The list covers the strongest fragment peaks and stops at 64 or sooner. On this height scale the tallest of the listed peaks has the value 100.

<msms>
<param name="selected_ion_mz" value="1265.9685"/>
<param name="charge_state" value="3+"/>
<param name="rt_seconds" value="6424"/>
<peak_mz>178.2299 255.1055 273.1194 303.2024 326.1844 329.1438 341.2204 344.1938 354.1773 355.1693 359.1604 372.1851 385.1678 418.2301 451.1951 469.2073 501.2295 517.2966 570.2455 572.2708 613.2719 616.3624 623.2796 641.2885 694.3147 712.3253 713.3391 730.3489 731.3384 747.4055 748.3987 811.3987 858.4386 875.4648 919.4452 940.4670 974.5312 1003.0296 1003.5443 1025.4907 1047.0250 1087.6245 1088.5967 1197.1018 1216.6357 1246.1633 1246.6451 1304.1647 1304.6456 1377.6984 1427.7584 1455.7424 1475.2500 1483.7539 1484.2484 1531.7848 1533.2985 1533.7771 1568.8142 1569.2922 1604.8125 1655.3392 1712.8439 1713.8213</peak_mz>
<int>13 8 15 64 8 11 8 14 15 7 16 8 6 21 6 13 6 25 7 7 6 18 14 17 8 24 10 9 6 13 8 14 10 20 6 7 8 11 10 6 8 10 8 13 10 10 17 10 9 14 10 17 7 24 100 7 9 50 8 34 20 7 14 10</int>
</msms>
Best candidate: GTGGVDTAAVGGVFDVSN[+0.9840]ADRLGFSEVELVQMVVDGVK (moderate, 80%)
Neutral mass: 3794.884 Da
Identified fragments: 303.2024 = y3; 418.2301 = y4; 517.2966 = y5; 616.3624 = y6; 747.4055 = y7; 875.4648 = y8; 974.5312 = y9; 1087.6245 = y10; 1531.7848 = y14; 1003.0296 = y18(2+); 1197.1018 = y22(2+); 1246.6451 = y23(2+); 1304.1647 = y24(2+); 1377.6984 = y25(2+); 1455.7424 = y27(2+); 1484.2484 = y28(2+); 1533.7771 = y29(2+); 1569.2922 = y30(2+); 1604.8125 = y31(2+); 1655.3392 = y32(2+); 1712.8439 = y33(2+); 273.1194 = b4; 372.1851 = b5; 730.3489 = b9; 858.4386 = y8-NH3; 1427.7584 = y13-NH3; 1475.2500 = y28-H2O(2+); 255.1055 = b4-H2O; 354.1773 = b5-H2O; 469.2073 = b6-H2O; 570.2455 = b7-H2O; 641.2885 = b8-H2O; 712.3253 = b9-H2O; 811.3987 = b10-H2O; 344.1938 = a5; 329.1438 = internal-GGVD; 341.2204 = internal-LVQ

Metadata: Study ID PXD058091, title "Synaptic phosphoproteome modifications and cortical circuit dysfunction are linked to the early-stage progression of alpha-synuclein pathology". Species of origin: Mus musculus. Digestion protease: trypsin. Spectra from Orbitrap Fusion Lumos, fragmentation method HCD.